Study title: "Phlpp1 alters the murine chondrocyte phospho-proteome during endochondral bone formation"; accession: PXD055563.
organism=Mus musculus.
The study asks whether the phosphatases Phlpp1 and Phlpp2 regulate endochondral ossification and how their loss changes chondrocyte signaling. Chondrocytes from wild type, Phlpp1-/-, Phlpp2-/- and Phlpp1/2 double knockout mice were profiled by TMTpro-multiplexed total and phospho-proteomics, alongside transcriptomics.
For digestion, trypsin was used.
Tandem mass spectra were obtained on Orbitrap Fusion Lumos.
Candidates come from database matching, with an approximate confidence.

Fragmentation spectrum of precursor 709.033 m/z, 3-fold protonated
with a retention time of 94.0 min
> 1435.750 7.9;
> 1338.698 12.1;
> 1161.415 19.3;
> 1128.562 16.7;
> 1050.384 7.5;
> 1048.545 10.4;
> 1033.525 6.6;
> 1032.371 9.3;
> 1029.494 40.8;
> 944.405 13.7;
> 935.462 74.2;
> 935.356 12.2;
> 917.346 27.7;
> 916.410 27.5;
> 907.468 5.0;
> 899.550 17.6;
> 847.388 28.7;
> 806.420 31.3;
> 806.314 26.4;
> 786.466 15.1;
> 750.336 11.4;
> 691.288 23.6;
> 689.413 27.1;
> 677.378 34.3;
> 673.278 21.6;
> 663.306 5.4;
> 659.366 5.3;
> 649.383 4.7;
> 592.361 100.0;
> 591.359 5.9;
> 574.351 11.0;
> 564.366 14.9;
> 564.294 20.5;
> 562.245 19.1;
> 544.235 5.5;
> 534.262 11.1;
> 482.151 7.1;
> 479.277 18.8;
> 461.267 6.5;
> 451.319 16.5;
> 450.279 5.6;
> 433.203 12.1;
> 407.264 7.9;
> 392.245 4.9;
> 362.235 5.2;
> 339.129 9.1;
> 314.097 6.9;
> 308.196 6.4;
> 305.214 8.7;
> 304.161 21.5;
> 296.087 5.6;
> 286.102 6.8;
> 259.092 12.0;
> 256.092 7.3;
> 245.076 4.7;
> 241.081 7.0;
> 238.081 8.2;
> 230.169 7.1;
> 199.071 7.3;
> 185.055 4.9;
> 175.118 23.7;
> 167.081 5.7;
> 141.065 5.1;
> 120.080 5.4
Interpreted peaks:
175.118: y1 +R
534.262: y5
663.306: y6 +E
750.336: y7 +S
847.388: y8 +P
392.245: b1 +[TMTpro]-S
479.277: b2 +S
592.361: b3 +L
689.413: b4 +P
786.466: b5 +P
899.550: b6 +L
916.410: y9-H3PO4
1029.494: y10-H3PO4
1128.562: y11-H3PO4
1338.698: y13-H3PO4
1435.750: y14-H3PO4
461.267: b2-H2O
574.351: b3-H2O
564.366: a3
308.196: int(LPP)
407.264: int(PPLV)
305.214: cleaved tag
Putative peptide: [TMTpro]-SSLPPLVIS[Phospho]PSESSGQR
P(correct): 99%
Elemental formula: C82[13C]7H151N22[15N]2O33P
Theoretical neutral mass: 2124.0789 Da
Matched intensity: 43%
Cleavages seen: 11 of 16
Protein's organism: Mus musculus
Order not fixed by the main ion series: V7-S9, S13-Q16